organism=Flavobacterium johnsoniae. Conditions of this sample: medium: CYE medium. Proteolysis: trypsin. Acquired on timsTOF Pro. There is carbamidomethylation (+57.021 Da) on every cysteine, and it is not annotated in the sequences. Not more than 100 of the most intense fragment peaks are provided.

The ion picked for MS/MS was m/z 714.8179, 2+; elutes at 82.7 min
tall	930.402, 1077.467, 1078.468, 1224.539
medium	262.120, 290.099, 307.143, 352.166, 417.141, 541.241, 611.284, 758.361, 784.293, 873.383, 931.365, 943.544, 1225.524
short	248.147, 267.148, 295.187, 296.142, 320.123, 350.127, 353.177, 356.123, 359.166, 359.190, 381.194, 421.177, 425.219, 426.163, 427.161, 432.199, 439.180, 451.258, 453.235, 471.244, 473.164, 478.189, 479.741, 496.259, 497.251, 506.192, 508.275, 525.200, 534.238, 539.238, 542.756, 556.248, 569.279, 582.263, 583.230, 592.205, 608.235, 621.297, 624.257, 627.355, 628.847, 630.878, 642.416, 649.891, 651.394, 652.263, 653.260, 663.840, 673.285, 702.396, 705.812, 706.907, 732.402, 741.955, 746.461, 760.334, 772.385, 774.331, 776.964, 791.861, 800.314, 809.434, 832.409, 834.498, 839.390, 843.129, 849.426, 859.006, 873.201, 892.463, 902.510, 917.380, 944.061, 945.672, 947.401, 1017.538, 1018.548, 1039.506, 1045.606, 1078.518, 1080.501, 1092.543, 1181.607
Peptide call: GFFFGDFDAMFK - near certain
Mods: none; Calculated mass: 1427.6220 Da; Error: -0.5 ppm; Cleavages seen: 8 of 11; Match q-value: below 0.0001; Protein: Bifunctional purine biosynthesis protein PurH (purH, A0A1M5GMY3); Protein positions: 231-242; Order not fixed by the main ion series: G1-F2, M10-K12
Peak labels: [(425.219, "y3"), (496.259, "y4"), (611.284, "y5"), (758.361, "y6"), (873.383, "y7"), (930.402, "y8"), (1077.467, "y9"), (539.238, "y9++"), (1224.539, "y10"), (352.166, "b3"), (556.248, "b5"), (705.812, "parent-H2O++"), (320.123, "int(FGD)")]